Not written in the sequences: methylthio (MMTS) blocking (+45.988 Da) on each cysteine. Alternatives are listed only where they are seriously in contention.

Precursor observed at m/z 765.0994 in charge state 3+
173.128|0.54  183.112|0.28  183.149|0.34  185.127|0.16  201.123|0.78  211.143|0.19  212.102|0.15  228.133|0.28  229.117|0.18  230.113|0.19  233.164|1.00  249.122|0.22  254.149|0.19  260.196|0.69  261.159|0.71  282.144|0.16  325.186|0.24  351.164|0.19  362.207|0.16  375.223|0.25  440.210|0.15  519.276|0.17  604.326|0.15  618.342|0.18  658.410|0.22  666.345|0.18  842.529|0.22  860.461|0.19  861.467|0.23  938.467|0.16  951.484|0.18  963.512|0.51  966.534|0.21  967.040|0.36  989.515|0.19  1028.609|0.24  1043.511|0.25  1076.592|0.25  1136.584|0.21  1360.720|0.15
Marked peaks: 233.164 a2, 260.196 y2, 261.159 b2, 325.186 internal-PIN, 362.207 b3, 375.223 y3, 618.342 y11-NH3^2, 658.410 y6, 842.529 y8, 861.467 y15^2, 966.534 y17^2, 967.040 y17^2 isotope, 1028.609 y9
Sequence: IFTPINLNQSHWALGIIDLK - 0.90
PTMs: none
Mass error: +5.8 ppm
Backbone bonds with an ion: 8 of 19
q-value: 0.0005
Species: Saccharomyces cerevisiae
Measured neutral mass: 2292.276 Da
Residues the ladder does not order: I1-F2, P4-I5, N6-H11, A13-L14, G15-I17, L19-K20

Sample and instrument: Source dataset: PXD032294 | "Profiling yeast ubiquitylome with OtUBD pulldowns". The sample was prepared from Saccharomyces cerevisiae. Conditions of this sample: material: whole cell lysate, affinity pulldown eluate; medium: YPD; time: mid-exponential phase. The digestion used trypsin. Data acquired on Q Exactive.